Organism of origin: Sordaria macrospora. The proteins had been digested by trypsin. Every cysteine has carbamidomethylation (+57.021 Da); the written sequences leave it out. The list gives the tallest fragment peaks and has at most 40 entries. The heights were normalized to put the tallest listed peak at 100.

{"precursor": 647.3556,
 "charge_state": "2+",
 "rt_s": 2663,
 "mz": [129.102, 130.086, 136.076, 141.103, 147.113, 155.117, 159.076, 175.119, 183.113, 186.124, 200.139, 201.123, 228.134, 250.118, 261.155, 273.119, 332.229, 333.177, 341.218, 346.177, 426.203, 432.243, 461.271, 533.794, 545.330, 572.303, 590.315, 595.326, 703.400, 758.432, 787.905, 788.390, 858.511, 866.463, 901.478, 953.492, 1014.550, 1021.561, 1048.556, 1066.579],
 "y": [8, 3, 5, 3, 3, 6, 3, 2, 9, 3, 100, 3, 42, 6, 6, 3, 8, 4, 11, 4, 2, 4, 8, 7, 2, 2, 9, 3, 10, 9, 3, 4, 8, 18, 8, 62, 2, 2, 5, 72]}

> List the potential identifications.
NILSYIEEGKK
Probability correct: 99%

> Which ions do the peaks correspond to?
129.102 (y1-18), 130.086 (y1-17), 136.076 (imm Y), 147.113 (y1), 183.113 (int. LS-18), 186.124 (int. GK), 200.139 (a2), 201.123 (int. LS), 228.134 (b2), 332.229 (y3), 341.218 (b3), 461.271 (y4), 533.794 (y9(2+)), 572.303 (y5-18), 590.315 (y5), 703.400 (y6), 866.463 (y7), 953.492 (y8), 1066.579 (y9)
Probable co-eluting peptide: SANYVNVIVADK [z=2] - 159.076 (b2), 273.119 (b3), 333.177 (y3), 432.243 (y4), 545.330 (y5)